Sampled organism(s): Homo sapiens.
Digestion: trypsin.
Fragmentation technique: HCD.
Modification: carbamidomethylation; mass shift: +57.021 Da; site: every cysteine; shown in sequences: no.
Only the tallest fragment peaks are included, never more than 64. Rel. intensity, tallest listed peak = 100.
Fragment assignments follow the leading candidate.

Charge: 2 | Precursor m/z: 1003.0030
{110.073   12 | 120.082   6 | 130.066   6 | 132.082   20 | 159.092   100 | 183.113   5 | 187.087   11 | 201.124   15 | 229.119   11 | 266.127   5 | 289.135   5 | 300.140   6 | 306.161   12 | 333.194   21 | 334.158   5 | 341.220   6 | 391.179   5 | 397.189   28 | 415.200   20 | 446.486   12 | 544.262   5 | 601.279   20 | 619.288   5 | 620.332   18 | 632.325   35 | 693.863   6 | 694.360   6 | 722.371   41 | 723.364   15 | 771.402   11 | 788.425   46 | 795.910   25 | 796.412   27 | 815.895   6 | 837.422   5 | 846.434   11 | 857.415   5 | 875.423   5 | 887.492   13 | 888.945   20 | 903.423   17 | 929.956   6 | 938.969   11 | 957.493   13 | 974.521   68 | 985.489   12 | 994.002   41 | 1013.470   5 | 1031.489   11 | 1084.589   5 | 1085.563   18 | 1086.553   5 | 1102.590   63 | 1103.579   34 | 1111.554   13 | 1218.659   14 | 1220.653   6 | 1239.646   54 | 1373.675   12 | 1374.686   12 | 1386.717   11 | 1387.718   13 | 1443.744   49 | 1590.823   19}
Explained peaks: y2 at 333.194, y5 at 632.325, y6 at 788.425, y7 at 887.492, y8 at 974.521, y9 at 1102.590, y10 at 1239.646, y10^2 at 620.332, y11 at 1386.717, y11^2 at 693.863, y12 at 1443.744, y12^2 at 722.371, y13 at 1590.823, y13^2 at 795.910, y14^2 at 888.945, b2 at 229.119, b3 at 415.200, b5 at 619.288, b7 at 903.423, b8 at 1031.489, b11 at 1373.675, b15^2 at 929.956, y6-NH3 at 771.402, y8-NH3 at 957.493, y9-H2O at 1084.589, y9-NH3 at 1085.563, b3-H2O at 397.189, b4-H2O at 544.262, b5-H2O at 601.279, b8-H2O at 1013.470, a2 at 201.124, a7 at 875.423, prec-H2O^2 at 994.002, int HQ at 266.127, int PAM at 300.140, int WF-CO at 306.161, int WF at 334.158, int WFG at 391.179, Imm-H at 110.073, Imm-F at 120.082, Imm-W at 159.092, y11^2+i at 694.360, y13^2+i at 796.412, b11+i at 1374.686, y11+i at 1387.718
Putative peptide: EVWFGFHQSVRPAMWK
Probability correct: 99%
Mods: none | Molecular formula: C96H133N25O21S | Calculated mass: 2003.9829 Da | Precursor error: +4.3 ppm | Matched intensity: 82% | Bonds covered: 12 of 15 | Neutral mass: 2003.991 Da | Residues the ladder does not order: E1-V2, P12-M14